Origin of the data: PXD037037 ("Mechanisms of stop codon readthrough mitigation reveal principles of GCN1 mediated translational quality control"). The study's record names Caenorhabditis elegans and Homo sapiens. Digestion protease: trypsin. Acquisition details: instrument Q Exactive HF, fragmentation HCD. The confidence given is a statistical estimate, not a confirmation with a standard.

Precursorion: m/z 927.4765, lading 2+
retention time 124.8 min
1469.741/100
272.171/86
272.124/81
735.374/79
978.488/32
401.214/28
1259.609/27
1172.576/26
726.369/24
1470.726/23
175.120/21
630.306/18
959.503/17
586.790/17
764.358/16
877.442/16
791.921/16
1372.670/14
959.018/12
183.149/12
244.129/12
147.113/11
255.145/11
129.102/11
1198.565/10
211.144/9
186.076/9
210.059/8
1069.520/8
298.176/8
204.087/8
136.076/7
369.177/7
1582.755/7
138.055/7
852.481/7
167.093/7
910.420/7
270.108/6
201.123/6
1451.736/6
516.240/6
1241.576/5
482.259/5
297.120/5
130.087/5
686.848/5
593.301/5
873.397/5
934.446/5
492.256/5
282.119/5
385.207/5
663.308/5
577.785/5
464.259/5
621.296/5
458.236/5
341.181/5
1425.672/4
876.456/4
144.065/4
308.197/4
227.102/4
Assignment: GDVLPLSH[Carbamidomethyl]TITFDEPR
Match confidence: 0.90
Lower-ranked matches: none
Mods: carbamidomethylation on H8; Molecular formula: C82H128N22O27; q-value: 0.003; Protein match: Large ribosomal subunit protein eL13 (rpl-13, P91128); Position in protein: 152-167; Species: Caenorhabditis elegans; Stretches of unproven order: G1-V3
Peaks accounted for: 175.120 (y(1)), 272.171 (y(2)), 401.214 (y(3)), 516.240 (y(4)), 663.308 (y(5)), 764.358 (y(6)), 877.442 (y(7)), 978.488 (y(8)), 1172.576 (y(9)), 586.790 (y(9)^2), 1259.609 (y(10)), 630.306 (y(10)^2), 1372.670 (y(11)), 686.848 (y(11)^2), 1469.741 (y(12)), 735.374 (y(12)^2), 791.921 (y(13)^2), 272.124 (b(3)), 385.207 (b(4)), 482.259 (b(5)), 876.456 (b(8)), 1582.755 (b(14)), 255.145 (y(2)-NH3), 577.785 (y(9)-H2O^2), 1241.576 (y(10)-H2O), 621.296 (y(10)-H2O^2), 1451.736 (y(12)-H2O), 726.369 (y(12)-H2O^2), 959.503 (b(9)-H2O), 244.129 (a(3)), 183.149 (internal-LP-CO), 201.123 (internal-LS), 211.144 (internal-LP), 227.102 (internal-EP), 282.119 (internal-SH[Carbamidomethyl]), 298.176 (internal-PLS), 492.256 (internal-PLSH[Carbamidomethyl]), 593.301 (internal-PLSH[Carbamidomethyl]T)